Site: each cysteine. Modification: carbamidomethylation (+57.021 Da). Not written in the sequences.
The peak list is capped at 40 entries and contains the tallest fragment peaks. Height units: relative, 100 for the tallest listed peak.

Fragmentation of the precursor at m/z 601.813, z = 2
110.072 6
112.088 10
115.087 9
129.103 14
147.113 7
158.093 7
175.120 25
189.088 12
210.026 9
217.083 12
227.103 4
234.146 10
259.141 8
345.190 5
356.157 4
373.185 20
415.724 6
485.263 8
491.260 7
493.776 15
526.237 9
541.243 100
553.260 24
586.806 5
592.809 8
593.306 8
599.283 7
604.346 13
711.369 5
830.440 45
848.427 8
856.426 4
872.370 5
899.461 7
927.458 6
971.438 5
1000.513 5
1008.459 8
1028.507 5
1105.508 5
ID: SERPELGSATR
Reliability: 0.99
Modifications: none; Monoisotopic mass: 1201.6051 Da; Share of listed intensity explained: 52%; From protein: Probable electron transfer flavoprotein subunit alpha (CAALFM_C604560WA, A0A1D8PQF9); Order taken from the database: S1-E2, P4-E5, G7-S8
Ion assignments:
175.120	y1
491.260	y5
604.346	y6
830.440	y8
415.724	y8^2
493.776	y9^2
217.083	b2
373.185	b3
599.283	b5
856.426	b8
927.458	b9
1028.507	b10
158.093	y1-NH3
259.141	y2-NH3
485.263	y9-NH3^2
356.157	b3-NH3
189.088	a2
345.190	a3
899.461	a9
1000.513	a10
592.809	precursor-H2O^2
593.306	precursor-NH3^2
227.103	PE internal
112.088	R-NH3 immonium

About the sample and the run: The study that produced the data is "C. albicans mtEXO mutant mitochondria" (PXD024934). Sampled organism(s): Candida albicans. Recorded for this sample: material: isolated mitochondria; extract: FASP trypsin digest. Enzyme used for proteolysis: trypsin. Fragmentation by HCD; spectra measured on LTQ Orbitrap Elite.